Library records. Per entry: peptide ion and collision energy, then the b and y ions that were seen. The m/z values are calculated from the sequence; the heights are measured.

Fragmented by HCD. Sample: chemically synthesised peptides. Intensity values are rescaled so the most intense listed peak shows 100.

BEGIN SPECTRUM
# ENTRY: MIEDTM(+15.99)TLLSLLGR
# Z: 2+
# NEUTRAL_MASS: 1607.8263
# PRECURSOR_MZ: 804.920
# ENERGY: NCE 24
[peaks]
[175.119, 13%] [y1] [232.140, 73%] [y2] [245.132, 80%] [b2] [345.224, 44%] [y3] [374.174, 29%] [b3] [458.309, 32%] [y4]
[489.201, 19%] [b4] [545.341, 100%] [y5] [560.823, 11%] [y10²⁺] [590.249, 19%] [b5] [658.425, 79%] [y6] [682.858, 37%] [y12²⁺]
[737.284, 11%] [b6] [739.400, 15%] [y13²⁺] [771.509, 39%] [y7] [838.332, 16%] [b7] [872.556, 47%] [y8] [951.416, 16%] [b8]
[1019.592, 30%] [y9] [1064.500, 18%] [b9] [1120.639, 27%] [y10] [1151.532, 8%] [b10] [1235.666, 57%] [y11] [1264.616, 6%] [b11]
[1364.709, 86%] [y12] [1377.700, 8%] [b12]
END SPECTRUM

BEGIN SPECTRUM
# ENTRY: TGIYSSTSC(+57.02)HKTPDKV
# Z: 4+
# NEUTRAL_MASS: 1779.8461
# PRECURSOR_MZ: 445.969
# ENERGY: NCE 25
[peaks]
[118.086, 10%] [y1] [159.076, 36%] [b2] [246.181, 10%] [y2] [272.160, 29%] [b3] [280.158, 4%] [y5²⁺] [361.208, 6%] [y3]
[391.529, 8%] [y10³⁺] [412.735, 5%] [y7²⁺] [420.540, 8%] [y11³⁺] [435.224, 11%] [b4] [449.550, 9%] [y12³⁺] [458.261, 23%] [y4]
[492.750, 12%] [y8²⁺] [503.905, 55%] [y13³⁺] [536.266, 64%] [y9²⁺] [541.600, 9%] [y14³⁺] [555.263, 4%] [b15³⁺] [559.309, 8%] [y5]
[560.607, 8%] [y15³⁺] [586.790, 74%] [y10²⁺] [609.288, 3%] [b6] [630.306, 76%] [y11²⁺] [673.822, 100%] [y12²⁺] [755.354, 70%] [y13²⁺]
[824.462, 4%] [y7]
END SPECTRUM

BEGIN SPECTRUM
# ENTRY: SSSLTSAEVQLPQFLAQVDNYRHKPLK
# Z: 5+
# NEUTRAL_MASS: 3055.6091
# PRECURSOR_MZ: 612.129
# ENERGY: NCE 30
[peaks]
[147.113, 11%] [y1] [175.071, 13%] [b2] [260.197, 4%] [y2] [262.103, 2%] [b3] [357.250, 36%] [y3] [375.187, 2%] [b4]
[476.235, 8%] [b5] [485.345, 2%] [y4] [490.272, 2%] [y12³⁺] [528.309, 8%] [y8²⁺] [563.267, 2%] [b6] [585.823, 13%] [y9²⁺]
[622.404, 2%] [y5] [634.304, 7%] [b7] [635.357, 26%] [y10²⁺] [652.027, 100%] [y16³⁺] [689.721, 11%] [y17³⁺] [699.386, 40%] [y11²⁺]
[732.408, 5%] [y18³⁺] [734.905, 83%] [y12²⁺] [763.347, 21%] [b8] [791.447, 35%] [y13²⁺] [862.415, 7%] [b9] [864.981, 53%] [y14²⁺]
[929.010, 15%] [y15²⁺] [961.522, 2%] [y25³⁺] [977.536, 57%] [y16²⁺] [990.474, 5%] [b10] [1034.078, 6%] [y17²⁺] [1055.611, 7%] [y8]
[1103.558, 2%] [b11] [1170.638, 4%] [y9] [1269.706, 2%] [y10]
END SPECTRUM

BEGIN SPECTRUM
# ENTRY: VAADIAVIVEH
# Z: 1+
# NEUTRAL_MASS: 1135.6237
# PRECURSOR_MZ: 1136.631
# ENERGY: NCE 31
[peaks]
[156.077, 42%] [y1] [171.113, 9%] [b2] [285.119, 24%] [y2] [357.177, 35%] [b4] [384.188, 41%] [y3] [470.261, 37%] [b5]
[497.272, 44%] [y4] [541.298, 100%] [b6] [596.340, 24%] [y5] [640.366, 79%] [b7] [667.377, 13%] [y6] [753.451, 48%] [b8]
[780.461, 12%] [y7] [852.519, 10%] [b9]
END SPECTRUM

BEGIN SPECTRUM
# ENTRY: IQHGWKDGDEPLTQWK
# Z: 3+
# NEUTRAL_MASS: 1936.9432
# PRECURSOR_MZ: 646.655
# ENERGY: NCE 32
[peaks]
[147.113, 44%] [y1] [242.150, 40%] [b2] [333.192, 54%] [y2] [379.209, 33%] [b3] [386.721, 47%] [y6²⁺] [433.219, 6%] [b7²⁺]
[436.230, 5%] [b4] [461.251, 14%] [y3] [461.730, 7%] [b8²⁺] [519.244, 14%] [b9²⁺] [562.298, 46%] [y4] [583.765, 10%] [b10²⁺]
[622.310, 14%] [b5] [632.291, 5%] [b11²⁺] [658.828, 16%] [y11²⁺] [675.382, 25%] [y5] [751.867, 9%] [y12²⁺] [772.435, 100%] [y6]
[780.378, 38%] [y13²⁺] [848.908, 99%] [y14²⁺] [901.478, 19%] [y7] [1016.505, 6%] [y8] [1037.480, 18%] [b9] [1073.526, 20%] [y9]
[1166.522, 13%] [b10] [1188.553, 22%] [y10] [1316.648, 6%] [y11] [1559.749, 5%] [y13]
END SPECTRUM